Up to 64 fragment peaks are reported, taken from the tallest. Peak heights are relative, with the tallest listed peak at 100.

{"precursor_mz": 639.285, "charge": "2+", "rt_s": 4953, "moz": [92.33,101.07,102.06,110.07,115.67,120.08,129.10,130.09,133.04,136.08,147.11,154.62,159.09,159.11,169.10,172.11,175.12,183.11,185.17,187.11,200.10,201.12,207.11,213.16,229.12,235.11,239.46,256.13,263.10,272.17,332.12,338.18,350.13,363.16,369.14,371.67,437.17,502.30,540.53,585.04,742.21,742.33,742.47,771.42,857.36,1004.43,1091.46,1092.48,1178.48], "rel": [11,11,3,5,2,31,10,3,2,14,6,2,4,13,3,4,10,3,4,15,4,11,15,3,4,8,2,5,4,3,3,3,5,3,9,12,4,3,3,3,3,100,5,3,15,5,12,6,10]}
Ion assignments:
120.08	imm(F)
133.04	imm(C(cam))
136.08	imm(Y)
159.11	a2
169.10	b2-H2O
175.12	y1
187.11	b2
207.11	internal SF-CO
235.11	internal SF
256.13	b3-H2O
263.10	internal FD
332.12	internal SFD-H2O
338.18	y2
350.13	internal SFD
371.67	y5++
437.17	internal SSFD
742.33	y5
857.36	y6
1004.43	y7
1091.46	y8
1178.48	y9
Putative peptide: VSSFDPC[Carbamidomethyl]FYR (near certain)
PTMs: carbamidomethylation on C7 | Chemical formula: C58H80N14O17S | Cleavages seen: 7 of 9 | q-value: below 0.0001 | Organism: Mus musculus | Precursor neutral mass: 1276.555 Da | Stretches of unproven order: P6-F8

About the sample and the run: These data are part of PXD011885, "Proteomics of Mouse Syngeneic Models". Biological source: Mus musculus. Ten commonly used mouse syngeneic tumor models were characterised by proteomics, alongside genomics and transcriptomics, to compare them with human tumors for immuno-oncology model selection. Cells grown in vitro and tumors grown in immunocompetent strain-matched mice were split into membrane-enriched and soluble fractions. These runs are membrane fractions, one per model. Conditions of this sample: strain: LLCsr; tumor type: lung cancer; extract: membrane-enriched fraction. Cleaved with trypsin. Spectra were acquired by HCD fragmentation; the instrument was Q Exactive.